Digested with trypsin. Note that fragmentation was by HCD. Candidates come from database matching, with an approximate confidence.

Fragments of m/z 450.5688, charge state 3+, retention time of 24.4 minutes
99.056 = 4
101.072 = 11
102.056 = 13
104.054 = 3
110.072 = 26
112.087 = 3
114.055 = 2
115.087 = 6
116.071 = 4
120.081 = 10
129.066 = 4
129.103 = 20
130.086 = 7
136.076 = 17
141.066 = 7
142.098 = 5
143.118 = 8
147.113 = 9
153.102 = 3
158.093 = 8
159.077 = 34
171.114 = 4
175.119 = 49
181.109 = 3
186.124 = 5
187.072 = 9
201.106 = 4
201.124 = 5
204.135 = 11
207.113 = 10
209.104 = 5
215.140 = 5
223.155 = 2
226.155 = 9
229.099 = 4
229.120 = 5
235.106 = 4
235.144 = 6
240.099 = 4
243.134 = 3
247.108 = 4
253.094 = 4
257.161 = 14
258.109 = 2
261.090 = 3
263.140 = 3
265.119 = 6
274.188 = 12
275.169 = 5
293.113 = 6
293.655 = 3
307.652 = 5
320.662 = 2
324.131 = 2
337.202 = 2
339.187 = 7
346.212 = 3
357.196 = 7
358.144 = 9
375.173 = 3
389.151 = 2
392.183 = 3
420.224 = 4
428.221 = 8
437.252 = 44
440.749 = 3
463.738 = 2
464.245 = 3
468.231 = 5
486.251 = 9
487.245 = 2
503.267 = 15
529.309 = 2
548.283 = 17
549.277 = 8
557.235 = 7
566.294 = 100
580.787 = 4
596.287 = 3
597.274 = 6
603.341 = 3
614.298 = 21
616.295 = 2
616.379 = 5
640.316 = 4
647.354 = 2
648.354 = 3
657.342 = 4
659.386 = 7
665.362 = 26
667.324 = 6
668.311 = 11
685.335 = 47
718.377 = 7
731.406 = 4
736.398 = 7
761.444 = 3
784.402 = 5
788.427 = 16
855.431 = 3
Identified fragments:
y1: 175.12
y2: 274.19
y3: 437.25
y4: 566.29
y5: 665.36
y6: 736.40
b2: 226.16
b3: 357.20
b5: 614.30
b5++: 307.65
b6: 685.34
b7: 784.40
y1-NH3: 158.09
y2-NH3: 257.16
y3-NH3: 420.22
y4-H2O: 548.28
y5-H2O: 647.35
b3-H2O: 339.19
b4-H2O: 468.23
b5-H2O: 596.29
b5-NH3: 597.27
b6-H2O: 667.32
b6-NH3: 668.31
a6: 657.34
int AV-CO: 143.12
int AV: 171.11
int PM-CO: 201.11
int VE-CO: 201.12
int PM: 229.10
int VE: 229.12
int YV-CO: 235.14
int EQ-H2O: 240.10
int EQ: 258.11
int ME: 261.09
int YV: 263.14
int EY-CO: 265.12
int EY: 293.11
int PME: 358.14
int MEQ: 389.15
int VEY: 392.18
Imm-Q: 101.07
Imm-E: 102.06
Imm-M: 104.05
Imm-R-NH3: 112.09
Imm-Y: 136.08
Shortlist: {"KPMEQAVEYVR": "very high"}
Modifications: none; Chemical formula: C59H96N16O18S; Calculated mass: 1348.6809 Da; Precursor error: +2.7 ppm; Matched intensity: 61%; Measured neutral mass: 1348.685 Da